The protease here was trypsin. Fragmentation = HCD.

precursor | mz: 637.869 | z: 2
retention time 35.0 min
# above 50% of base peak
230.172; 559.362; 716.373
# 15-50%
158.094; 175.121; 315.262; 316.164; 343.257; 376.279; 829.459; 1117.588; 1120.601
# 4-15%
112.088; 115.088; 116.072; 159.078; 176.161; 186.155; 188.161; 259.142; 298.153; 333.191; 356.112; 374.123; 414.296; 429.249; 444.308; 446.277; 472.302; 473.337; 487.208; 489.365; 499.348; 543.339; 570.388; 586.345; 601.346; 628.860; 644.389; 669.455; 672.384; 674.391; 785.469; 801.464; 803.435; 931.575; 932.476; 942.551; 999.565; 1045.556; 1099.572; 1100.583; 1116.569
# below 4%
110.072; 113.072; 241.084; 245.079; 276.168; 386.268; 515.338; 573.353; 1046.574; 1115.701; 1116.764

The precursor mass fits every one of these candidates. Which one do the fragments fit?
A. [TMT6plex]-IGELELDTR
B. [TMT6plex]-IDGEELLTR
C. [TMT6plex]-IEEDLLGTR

Option C: [TMT6plex]-IEEDLLGTR.

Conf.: 99%
Peak labels: {"whole tag": 230.172, "b4": 716.373, "y5": 559.362, "y1": 175.121, "b5": 829.459, "b1": 343.257, "a1": 315.262, "y1-17": 158.094, "y3-17": 316.164, "y8": 932.476, "b2": 472.302, "EED internal": 374.123, "EED-18 internal": 356.112, "y6": 674.391, "y7": 803.435, "y2-17": 259.142, "R-17 immonium": 112.088, "b3": 601.346, "y3": 333.191, "b6": 942.551, "y4": 446.277, "y4-17": 429.249, "GT internal": 159.078, "b7": 999.565, "a5": 801.464, "a2": 444.308, "precursor-18^2": 628.860, "EEDL internal": 487.208, "a3": 573.353, "ED internal": 245.079, "y2": 276.168}